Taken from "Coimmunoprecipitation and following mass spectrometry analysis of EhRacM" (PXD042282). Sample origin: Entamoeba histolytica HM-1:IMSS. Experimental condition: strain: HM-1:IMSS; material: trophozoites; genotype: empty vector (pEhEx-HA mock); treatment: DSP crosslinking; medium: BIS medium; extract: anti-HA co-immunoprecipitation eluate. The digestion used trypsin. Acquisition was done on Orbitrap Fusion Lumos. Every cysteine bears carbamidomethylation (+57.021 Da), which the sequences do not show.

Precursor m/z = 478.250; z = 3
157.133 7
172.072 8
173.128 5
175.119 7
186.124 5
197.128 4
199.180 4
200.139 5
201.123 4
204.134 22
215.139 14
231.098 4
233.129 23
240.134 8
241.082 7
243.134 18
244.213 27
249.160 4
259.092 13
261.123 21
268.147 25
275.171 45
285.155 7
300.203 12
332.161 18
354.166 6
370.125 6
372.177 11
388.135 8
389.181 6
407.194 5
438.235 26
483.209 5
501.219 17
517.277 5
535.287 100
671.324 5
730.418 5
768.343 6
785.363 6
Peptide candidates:
1. IEEELGNIPYAGK (0.99)
Mods: none
Formula: C64H101N15O22
Explained intensity: 81%
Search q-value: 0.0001
Protein: Enolase 1 (ENO, P51555)
Location: 417-429
Observed mass: 1431.728 Da
Residues the ladder does not order: I1-E2, L5-G6, G12-K13
Marked peaks:
204.134 y2
275.171 y3
438.235 y4
535.287 y5
268.147 y5^2
243.134 b2
372.177 b3
501.219 b4
671.324 b6
785.363 b7
186.124 y2-H2O
354.166 b3-H2O
483.209 b4-H2O
768.343 b7-NH3
215.139 a2
172.072 int GN
231.098 int EE-CO
233.129 int PY-CO
241.082 int EE-H2O
259.092 int EE
261.123 int PY
285.155 int LGN
332.161 int PYA
370.125 int EEE-H2O
388.135 int EEE
389.181 int PYAG